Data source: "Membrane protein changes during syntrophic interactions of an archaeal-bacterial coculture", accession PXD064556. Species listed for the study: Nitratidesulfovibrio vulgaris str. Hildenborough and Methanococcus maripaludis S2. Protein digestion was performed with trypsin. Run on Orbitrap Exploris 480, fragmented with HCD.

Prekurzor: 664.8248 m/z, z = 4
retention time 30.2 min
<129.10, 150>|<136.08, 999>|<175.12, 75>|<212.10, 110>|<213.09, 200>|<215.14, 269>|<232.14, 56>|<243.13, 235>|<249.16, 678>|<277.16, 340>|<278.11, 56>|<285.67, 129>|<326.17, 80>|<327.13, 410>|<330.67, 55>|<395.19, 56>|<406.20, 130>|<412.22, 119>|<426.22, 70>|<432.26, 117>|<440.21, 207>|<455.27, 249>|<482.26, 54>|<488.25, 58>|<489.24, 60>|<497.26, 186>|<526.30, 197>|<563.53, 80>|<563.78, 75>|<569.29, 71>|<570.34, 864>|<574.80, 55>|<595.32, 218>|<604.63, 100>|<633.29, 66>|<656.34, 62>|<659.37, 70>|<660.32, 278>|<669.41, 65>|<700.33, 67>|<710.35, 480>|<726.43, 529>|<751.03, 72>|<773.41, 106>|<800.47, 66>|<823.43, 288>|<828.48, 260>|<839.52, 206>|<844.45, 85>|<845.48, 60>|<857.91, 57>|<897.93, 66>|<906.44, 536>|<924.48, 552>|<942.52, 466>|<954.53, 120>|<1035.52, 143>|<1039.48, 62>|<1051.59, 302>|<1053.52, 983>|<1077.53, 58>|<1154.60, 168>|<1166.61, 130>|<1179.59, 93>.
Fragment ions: 175.12 y1; 426.22 y3; 497.26 y4; 660.32 y5; 330.67 y5^2+; 773.41 y6; 844.45 y7; 1179.59 y10; 857.91 y14^2+; 906.44 y15^2+; 604.63 y15^3+; 1077.53 y18^2+; 751.03 y19^3+; 563.53 y19^4+; 243.13 b2; 406.20 b3; 710.35 y12-NH3^2+; 897.93 b15-H2O^2+; 215.14 a2; 326.17 internal DIP; 327.13 internal PND; 440.21 internal PNDI; 488.25 internal LYPN; 489.24 internal DIPY; 633.29 internal PYDEK; 700.33 internal PNDIPY; 136.08 Imm-Y; 563.78 y19^4+ M+1
Possible sequences:
1. ELYPNDIPYDEKSTFALYANHR (99%)
Modifications: none | Elemental formula: C121H174N30O38 | Calculated mass: 2655.2605 Da | Precursor error: +3.6 ppm | Bonds covered: 12 of 21 | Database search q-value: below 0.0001 | Source protein: 3,4-dihydroxy-2-butanone 4-phosphate synthase (ribB, Q6M0T5) | Protein positions: 107-128
Another precursor seems to contribute: RQGIPLYNPDIGVPLGQR [z=3] - 455.27 b4; 570.34 y5; 669.41 y6; 726.43 y7; 828.48 b7; 839.52 y8; 942.52 b8; 1051.59 y10; 1154.60 b10